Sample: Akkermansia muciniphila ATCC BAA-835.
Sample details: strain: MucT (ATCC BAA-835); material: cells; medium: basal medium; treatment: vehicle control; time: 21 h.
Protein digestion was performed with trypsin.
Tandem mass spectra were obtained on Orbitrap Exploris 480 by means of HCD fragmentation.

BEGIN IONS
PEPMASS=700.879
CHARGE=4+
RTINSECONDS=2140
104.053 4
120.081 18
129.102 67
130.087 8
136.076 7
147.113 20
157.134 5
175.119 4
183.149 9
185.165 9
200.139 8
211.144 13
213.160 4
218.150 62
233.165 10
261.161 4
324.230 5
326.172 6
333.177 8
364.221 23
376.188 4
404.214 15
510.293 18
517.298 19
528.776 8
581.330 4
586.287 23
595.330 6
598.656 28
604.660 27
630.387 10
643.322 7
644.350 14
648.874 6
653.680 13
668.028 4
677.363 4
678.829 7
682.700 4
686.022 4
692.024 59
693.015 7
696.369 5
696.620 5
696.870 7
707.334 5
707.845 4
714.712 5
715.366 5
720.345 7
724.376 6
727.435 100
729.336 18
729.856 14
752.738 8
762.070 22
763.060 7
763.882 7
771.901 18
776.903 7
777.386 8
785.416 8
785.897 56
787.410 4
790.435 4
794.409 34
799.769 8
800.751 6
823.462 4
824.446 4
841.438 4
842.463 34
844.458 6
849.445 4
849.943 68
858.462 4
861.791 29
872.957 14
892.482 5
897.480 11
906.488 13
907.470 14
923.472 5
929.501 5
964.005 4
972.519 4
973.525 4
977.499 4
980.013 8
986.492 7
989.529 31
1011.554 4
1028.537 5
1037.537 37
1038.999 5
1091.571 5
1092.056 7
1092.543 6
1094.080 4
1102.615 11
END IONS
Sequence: VLSVDRDRDDNATLKLFDPLIADAK
Chance of being right: 99%
Other contenders: none
Formula: C122H202N34O41
Calculated mass: 2799.4767 Da
Protein match: Uncharacterized protein (Amuc_0126, B2ULS6)
Location: 617-641
Organism: Akkermansia muciniphila
Assignments:
120.081 imm F
129.102 y1-H2O
130.087 y1-NH3
147.113 y1
183.149 internal PL-CO
185.165 a2
200.139 y2-H2O
211.144 internal PL
213.160 b2
218.150 y2
233.165 internal LF-CO
261.161 internal LF
324.230 internal PLI
326.172 internal DPL
333.177 y3
364.221 y7^2
376.188 internal LFD
404.214 y4
510.293 internal PLIAD
517.298 y5
528.776 b9^2
581.330 internal PLIADA
586.287 b10^2
604.660 b16^3
630.387 y6
653.680 b17^3
678.829 b12^2
692.024 b18^3
696.369 precursor-H2O^4
696.620 precursor-NH3^4
696.870 precursor-NH3^4+i
720.345 b13-H2O^2
724.376 b19^3
727.435 y7
762.070 b20^3
777.386 b14-NH3^2
785.416 b7
785.897 b14^2
799.769 b21^3
824.446 y8-H2O
841.438 b15-NH3^2
842.463 y8
849.943 b15^2
861.791 b23^3
897.480 b16-H2O^2
906.488 b16^2
980.013 b17^2
989.529 y9
1028.537 b18-H2O^2
1037.537 b18^2
1102.615 y10